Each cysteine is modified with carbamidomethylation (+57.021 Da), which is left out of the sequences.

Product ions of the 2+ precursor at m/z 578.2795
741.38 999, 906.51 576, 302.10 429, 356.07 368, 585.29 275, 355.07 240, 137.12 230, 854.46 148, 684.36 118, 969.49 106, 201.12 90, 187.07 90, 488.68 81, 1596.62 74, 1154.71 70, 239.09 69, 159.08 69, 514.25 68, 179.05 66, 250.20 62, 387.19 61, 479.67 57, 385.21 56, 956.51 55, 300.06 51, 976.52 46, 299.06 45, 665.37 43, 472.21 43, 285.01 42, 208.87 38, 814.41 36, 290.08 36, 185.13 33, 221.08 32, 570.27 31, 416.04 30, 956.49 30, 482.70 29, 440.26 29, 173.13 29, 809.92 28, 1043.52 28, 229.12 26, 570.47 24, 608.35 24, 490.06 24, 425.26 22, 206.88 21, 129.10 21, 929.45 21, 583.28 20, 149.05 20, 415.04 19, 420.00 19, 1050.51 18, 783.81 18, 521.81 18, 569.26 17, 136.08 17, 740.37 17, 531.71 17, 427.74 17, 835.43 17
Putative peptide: DADIGVAEAER(+10.01), probability 0.99
Calculated monoisotopic mass: 1154.5443 Da; Error: +0.1 ppm; Explained intensity: 46%; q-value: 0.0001; Species: Homo sapiens; Measured neutral mass: 1154.544 Da
Peak identities: {"185.13": "y1", "385.21": "y3", "514.25": "y4", "585.29": "y5", "684.36": "y6", "741.38": "y7", "854.46": "y8", "427.74": "y8++", "969.49": "y9", "187.07": "b2", "302.10": "b3", "472.21": "b5", "159.08": "a2", "201.12": "internal DI-CO", "229.12": "internal DI"}

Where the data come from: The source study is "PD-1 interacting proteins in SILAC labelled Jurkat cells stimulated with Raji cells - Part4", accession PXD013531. In terms of species, the sample is from Homo sapiens. Experimental condition: strain: Jurkat T cells with heavy-labelled Raji B cells; material: PD-1-OST affinity-purified complexes from cell lysate; extract: Strep-Tactin affinity purification. Peptides were produced with trypsin as the protease. Mass spectrometer used: Orbitrap Fusion Lumos. Processing: isotope clusters collapsed and converted to charge 1; other peaks left as measured.